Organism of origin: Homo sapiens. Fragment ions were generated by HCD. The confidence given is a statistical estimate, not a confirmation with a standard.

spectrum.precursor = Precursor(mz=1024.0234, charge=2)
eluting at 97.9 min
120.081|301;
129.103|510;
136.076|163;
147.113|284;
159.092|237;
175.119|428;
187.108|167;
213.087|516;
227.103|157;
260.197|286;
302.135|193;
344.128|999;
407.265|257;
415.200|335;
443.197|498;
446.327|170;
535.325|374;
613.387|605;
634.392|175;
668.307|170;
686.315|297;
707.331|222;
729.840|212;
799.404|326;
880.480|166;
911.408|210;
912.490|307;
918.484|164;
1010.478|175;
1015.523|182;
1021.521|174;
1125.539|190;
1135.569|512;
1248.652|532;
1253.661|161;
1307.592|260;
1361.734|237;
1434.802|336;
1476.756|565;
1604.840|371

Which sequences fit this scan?
PDMVKDIINEEEVQFLK (almost certain)

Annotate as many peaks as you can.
{"147.113": "y1", "260.197": "y2", "407.265": "y3", "535.325": "y4", "634.392": "y5", "1021.521": "y8", "1135.569": "y9", "1248.652": "y10", "1361.734": "y11", "1476.756": "y12", "1604.840": "y13", "213.087": "b2", "344.128": "b3", "443.197": "b4", "686.315": "b6", "799.404": "b7", "912.490": "b8", "707.331": "b12²⁺", "129.103": "y1-H2O", "668.307": "b6-H2O", "415.200": "a4", "1015.523": "p-NH3²⁺", "120.081": "Imm-F"}

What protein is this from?
Alanine--tRNA ligase, cytoplasmic (AARS1, P49588), residues 368 to 384.

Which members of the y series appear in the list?
y1, y2, y3, y4, y5, y8, y9, y10, y11, y12 and y13.

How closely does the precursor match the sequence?
The calculated m/z is 1024.0244, so the error is -1.0 ppm.

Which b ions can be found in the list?
b2, b3, b4, b6, b7, b8 and b12.